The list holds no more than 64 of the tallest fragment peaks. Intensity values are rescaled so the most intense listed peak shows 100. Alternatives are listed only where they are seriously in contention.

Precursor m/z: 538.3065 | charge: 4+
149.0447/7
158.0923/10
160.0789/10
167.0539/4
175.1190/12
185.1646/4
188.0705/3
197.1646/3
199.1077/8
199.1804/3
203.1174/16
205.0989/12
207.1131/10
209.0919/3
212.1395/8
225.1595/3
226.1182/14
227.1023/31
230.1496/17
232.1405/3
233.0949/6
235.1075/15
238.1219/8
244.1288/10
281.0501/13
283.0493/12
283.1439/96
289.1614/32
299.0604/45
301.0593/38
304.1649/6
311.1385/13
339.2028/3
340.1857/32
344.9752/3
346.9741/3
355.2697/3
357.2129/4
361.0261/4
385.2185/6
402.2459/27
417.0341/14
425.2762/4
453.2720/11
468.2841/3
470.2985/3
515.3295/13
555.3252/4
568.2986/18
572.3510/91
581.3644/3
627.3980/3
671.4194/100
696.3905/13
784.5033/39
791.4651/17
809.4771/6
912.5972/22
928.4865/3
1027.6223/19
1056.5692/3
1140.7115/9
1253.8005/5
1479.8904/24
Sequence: YFMTKPELLDKIVGLLGGR
Probability correct: 99%
Mods: none; Theoretical neutral mass: 2149.1969 Da; Precursor error: -0.0 ppm; Cleavages seen: 14 of 18; Order taken from the database: Y1-F2, M3-K5, P6-E7
Interpreted peaks:
158.0923 → y(1)-NH3
175.1190 → y(1)
199.1077 → int PE-CO
205.0989 → int MT-CO
209.0919 → int PE-H2O
212.1395 → int TK-H2O
227.1023 → int PE
230.1496 → int TK
232.1405 → y(2)
233.0949 → int MT
244.1288 → int DK
283.1439 → a(2)
289.1614 → y(3)
311.1385 → b(2)
340.1857 → int PEL
357.2129 → int LDK
385.2185 → y(4)-NH3
402.2459 → y(4)
453.2720 → int PELL
468.2841 → int KPEL
470.2985 → int LLDK
515.3295 → y(5)
555.3252 → y(6)-NH3
568.2986 → int PELLD
572.3510 → y(6)
627.3980 → y(12)++
671.4194 → y(7)
696.3905 → int PELLDK
784.5033 → y(8)
912.5972 → y(9)
1027.6223 → y(10)
1140.7115 → y(11)
1253.8005 → y(12)
1479.8904 → y(14)

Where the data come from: The material is from Priestia megaterium NBRC 15308 = ATCC 14581. Conditions of this sample: strain: NBRC 15308 (ATCC 14581). Proteolysis: trypsin. The instrument was Q Exactive.